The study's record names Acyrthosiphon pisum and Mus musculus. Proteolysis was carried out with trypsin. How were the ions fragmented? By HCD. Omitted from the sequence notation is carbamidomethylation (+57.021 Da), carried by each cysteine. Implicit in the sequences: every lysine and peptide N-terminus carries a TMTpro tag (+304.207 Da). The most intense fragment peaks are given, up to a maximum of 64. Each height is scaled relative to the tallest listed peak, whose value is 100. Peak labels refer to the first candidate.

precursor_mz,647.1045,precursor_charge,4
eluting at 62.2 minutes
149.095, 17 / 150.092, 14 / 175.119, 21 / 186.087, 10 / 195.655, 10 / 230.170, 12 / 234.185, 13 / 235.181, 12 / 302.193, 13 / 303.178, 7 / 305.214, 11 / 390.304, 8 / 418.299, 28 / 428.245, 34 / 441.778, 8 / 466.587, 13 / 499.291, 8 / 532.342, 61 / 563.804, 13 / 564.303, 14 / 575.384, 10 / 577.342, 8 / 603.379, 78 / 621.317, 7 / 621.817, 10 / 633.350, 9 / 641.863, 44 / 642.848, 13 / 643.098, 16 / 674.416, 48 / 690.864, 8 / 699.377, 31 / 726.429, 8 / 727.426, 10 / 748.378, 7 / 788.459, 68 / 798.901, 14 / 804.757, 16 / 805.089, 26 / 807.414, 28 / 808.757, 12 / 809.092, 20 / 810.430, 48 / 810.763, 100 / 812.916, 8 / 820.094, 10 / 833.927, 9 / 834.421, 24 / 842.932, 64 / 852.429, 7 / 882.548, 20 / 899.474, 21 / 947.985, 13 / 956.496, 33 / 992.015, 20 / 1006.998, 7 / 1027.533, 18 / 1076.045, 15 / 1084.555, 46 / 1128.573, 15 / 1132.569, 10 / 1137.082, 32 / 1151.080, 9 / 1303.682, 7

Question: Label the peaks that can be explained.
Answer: 175.119 (y1) | 303.178 (y3) | 882.548 (y5) | 441.778 (y5(2+)) | 499.291 (y6(2+)) | 577.342 (y7(2+)) | 641.863 (y8(2+)) | 428.245 (y8(3+)) | 699.377 (y9(2+)) | 466.587 (y9(3+)) | 807.414 (y11(2+)) | 842.932 (y12(2+)) | 899.474 (y13(2+)) | 956.496 (y14(2+)) | 992.015 (y15(2+)) | 1027.533 (y16(2+)) | 1084.555 (y17(2+)) | 418.299 (b1) | 532.342 (b2) | 603.379 (b3) | 674.416 (b4) | 788.459 (b5) | 1303.682 (b10) | 852.429 (b13(2+)) | 633.350 (y8-NH3(2+)) | 690.864 (y9-NH3(2+)) | 748.378 (y10-NH3(2+)) | 798.901 (y11-NH3(2+)) | 833.927 (y12-H2O(2+)) | 834.421 (y12-NH3(2+)) | 947.985 (y14-NH3(2+)) | 1076.045 (y17-NH3(2+)) | 390.304 (a1) | 575.384 (a3) | 642.848 (precursor-NH3(4+)) | 186.087 (internal-NA) | 305.214 (cleaved tag) | 643.098 (precursor-NH3(4+) iso1)

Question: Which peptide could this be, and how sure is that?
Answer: INAANIATDDERDKFAGR
P(correct): 99%

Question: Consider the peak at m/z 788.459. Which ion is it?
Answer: m/z 788.459 is identified as b5, representing the first 5 residues (INAAN), charge 1+.

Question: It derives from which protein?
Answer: Sodium/potassium-transporting ATPase subunit beta-2 (Atp1b2, P14231, Mus musculus), residues 263 to 280.